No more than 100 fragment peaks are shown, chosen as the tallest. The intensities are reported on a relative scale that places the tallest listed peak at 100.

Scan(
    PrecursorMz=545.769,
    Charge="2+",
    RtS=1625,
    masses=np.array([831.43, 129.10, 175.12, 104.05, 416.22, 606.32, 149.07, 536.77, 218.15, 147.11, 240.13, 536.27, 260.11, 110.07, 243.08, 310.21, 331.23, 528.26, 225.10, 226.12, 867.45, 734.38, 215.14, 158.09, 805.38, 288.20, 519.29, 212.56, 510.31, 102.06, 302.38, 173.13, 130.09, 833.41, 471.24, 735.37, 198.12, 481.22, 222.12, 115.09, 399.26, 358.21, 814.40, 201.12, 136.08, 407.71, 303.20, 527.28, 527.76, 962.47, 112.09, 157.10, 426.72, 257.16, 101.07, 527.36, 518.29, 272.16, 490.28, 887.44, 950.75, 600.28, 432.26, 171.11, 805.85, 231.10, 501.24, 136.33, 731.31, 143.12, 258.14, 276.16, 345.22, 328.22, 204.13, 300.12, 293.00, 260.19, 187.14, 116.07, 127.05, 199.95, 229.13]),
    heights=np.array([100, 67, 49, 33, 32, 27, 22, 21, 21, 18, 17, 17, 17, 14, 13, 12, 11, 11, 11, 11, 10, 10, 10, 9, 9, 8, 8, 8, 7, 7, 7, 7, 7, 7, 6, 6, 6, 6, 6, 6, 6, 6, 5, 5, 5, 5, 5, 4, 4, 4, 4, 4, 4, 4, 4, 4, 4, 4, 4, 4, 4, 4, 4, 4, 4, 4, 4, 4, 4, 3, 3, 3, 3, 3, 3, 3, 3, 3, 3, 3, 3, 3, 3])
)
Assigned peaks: 175.12 y1 +R, 288.20 y2 +L, 519.29 y5 +SGS, 606.32 y6 +S, 734.38 y7 +Q, 831.43 y8 +P, 416.22 y8^2, 260.11 b2 +MQ, 158.09 y1-NH3, 358.21 y3-NH3, 814.40 y8-NH3, 407.71 y8-NH3^2, 471.24 y9-H2O^2, 243.08 b2-NH3, 536.77 p-H2O^2, 173.13 internal SL-CO, 198.12 internal QP-CO, 201.12 internal SL, 226.12 internal QP, 240.13 internal GSL-H2O, 258.14 internal GSL, 101.07 imm. Q, 104.05 imm. M, 112.09 imm. R-NH3
Match: MQPQSSGSLR
Estimated confidence: near certain, 99%
Could also be: none close
Formula: C43H75N15O16S
Calculated mass: 1089.5237 Da
Intensity explained: 48%
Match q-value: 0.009
Precursor neutral mass: 1089.523 Da

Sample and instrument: Species in the dataset: Mus musculus and Rattus norvegicus. Sample conditions: material: brain membrane fraction; treatment: none (input membranes); method: Q Exactive HF-X, HCD top25. Proteins were proteolysed with trypsin. Fragmentation used: HCD.